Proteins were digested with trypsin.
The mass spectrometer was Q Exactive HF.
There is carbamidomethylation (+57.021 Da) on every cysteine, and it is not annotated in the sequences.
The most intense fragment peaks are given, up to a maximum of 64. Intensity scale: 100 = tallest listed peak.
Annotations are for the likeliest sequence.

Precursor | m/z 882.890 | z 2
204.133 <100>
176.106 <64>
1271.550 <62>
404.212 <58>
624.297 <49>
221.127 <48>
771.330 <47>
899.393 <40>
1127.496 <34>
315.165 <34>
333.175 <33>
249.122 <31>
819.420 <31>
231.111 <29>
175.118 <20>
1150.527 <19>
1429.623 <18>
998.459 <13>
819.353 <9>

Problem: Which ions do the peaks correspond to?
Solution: 204.133 -> y2, 221.127 -> a2, 231.111 -> b2-H2O, 249.122 -> b2, 315.165 -> y3-H2O, 333.175 -> y3, 404.212 -> y4, 624.297 -> y6, 771.330 -> y7, 899.393 -> y8, 998.459 -> y9, 1127.496 -> y10, 1150.527 -> y11-CH4SO, 1271.550 -> y12, 1429.623 -> y14

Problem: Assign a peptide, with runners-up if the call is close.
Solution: FTSGTGSEVQM(ox)GYAEGK
Probability: 99%

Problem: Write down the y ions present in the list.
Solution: y2, y3, y4, y6, y7, y8, y9, y10, y12 and y14.

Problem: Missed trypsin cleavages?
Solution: The peptide contains none.